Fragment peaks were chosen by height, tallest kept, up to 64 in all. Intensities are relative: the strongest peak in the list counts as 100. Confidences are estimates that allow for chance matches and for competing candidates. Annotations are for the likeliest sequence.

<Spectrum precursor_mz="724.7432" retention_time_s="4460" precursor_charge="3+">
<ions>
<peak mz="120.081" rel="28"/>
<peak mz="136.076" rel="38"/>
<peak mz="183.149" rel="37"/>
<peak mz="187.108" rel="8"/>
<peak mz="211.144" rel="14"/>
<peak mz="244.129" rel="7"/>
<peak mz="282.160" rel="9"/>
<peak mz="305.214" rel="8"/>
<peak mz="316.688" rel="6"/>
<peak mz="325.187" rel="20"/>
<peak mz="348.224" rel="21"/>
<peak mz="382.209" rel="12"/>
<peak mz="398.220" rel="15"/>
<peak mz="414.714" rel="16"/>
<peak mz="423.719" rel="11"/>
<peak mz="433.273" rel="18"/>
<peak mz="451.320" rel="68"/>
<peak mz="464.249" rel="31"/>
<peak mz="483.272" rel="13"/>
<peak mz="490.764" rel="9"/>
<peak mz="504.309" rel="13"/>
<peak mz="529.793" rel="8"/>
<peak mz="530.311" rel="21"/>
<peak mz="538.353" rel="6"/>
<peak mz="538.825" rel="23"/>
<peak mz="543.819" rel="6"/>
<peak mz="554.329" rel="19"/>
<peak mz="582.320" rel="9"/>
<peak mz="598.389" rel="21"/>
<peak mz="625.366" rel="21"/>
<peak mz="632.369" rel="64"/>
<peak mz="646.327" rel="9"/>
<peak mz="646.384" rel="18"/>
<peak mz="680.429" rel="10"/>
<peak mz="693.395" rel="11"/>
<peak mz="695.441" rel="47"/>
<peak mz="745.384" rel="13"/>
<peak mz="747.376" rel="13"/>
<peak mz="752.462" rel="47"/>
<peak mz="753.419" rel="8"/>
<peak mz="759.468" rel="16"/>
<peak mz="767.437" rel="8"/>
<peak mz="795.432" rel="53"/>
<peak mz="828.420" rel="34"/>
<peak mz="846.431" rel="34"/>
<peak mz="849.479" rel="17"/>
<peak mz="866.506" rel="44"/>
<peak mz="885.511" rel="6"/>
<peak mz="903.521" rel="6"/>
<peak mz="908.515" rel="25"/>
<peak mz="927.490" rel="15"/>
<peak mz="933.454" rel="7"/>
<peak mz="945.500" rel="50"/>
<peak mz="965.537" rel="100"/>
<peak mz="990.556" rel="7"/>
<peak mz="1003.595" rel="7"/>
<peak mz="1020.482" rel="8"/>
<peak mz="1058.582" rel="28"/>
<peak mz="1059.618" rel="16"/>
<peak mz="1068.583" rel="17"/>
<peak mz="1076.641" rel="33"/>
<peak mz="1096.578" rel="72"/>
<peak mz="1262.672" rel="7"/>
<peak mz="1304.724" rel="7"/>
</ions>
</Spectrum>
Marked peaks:
m/z 120.081: imm(F)
m/z 136.076: imm(Y)
m/z 183.149: int PI-CO
m/z 211.144: int PI
m/z 305.214: tag ion
m/z 325.187: int PIN
m/z 348.224: y3(2+)
m/z 382.209: int PING
m/z 433.273: b1
m/z 451.320: y1
m/z 504.309: b2
m/z 530.311: y7-NH3(2+)
m/z 538.825: y7(2+)
m/z 598.389: y2
m/z 632.369: b3
m/z 695.441: y3
m/z 752.462: y4
m/z 767.437: a4
m/z 795.432: b4
m/z 849.479: y5-NH3
m/z 866.506: y5
m/z 908.515: b5
m/z 965.537: b6
m/z 1059.618: y7-NH3
m/z 1068.583: a7
m/z 1076.641: y7
m/z 1096.578: b7
Candidate: [TMTpro]-QAQYLGMPINGPFK[TMTpro]
Posterior probability: 0.99
Modified residues: a TMTpro tag on the N-terminus and a TMTpro tag on K14
Calculated monoisotopic mass: 2171.2058 Da
Share of listed intensity explained: 63%
Residues the ladder does not order: P8-I9

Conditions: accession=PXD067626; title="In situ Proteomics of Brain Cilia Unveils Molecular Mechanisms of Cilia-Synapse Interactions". organism=Mus musculus. The digestion used trypsin. The technique used to fragment the peptides was HCD.